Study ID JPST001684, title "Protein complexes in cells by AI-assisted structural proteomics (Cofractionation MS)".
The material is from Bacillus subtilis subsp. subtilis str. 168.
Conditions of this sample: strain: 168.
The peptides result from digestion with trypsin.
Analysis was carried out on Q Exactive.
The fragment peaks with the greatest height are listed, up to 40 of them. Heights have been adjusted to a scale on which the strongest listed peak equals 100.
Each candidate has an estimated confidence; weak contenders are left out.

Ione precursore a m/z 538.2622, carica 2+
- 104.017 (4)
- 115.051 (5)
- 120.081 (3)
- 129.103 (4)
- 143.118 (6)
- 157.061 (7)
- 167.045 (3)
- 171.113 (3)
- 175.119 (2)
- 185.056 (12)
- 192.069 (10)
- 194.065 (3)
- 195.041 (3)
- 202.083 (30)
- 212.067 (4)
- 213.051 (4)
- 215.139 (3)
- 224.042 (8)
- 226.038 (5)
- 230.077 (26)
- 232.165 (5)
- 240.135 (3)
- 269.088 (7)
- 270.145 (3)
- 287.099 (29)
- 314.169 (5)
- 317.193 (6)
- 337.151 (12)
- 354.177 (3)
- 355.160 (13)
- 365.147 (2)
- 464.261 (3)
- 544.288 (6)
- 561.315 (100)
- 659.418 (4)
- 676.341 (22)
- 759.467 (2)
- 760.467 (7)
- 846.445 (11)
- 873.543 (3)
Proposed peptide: DNGIDPFGAR(me), 55%
Observed mass: 1074.510 Da
Fragment ions:
120.081: immonium F
143.118: internal GI-CO
171.113: internal GI
202.083: a2
212.067: b2-H2O
213.051: b2-NH3
230.077: b2
269.088: b3-H2O
287.099: b3
317.193: y3
464.261: y4
544.288: y5-NH3
561.315: y5
676.341: y6
846.445: y8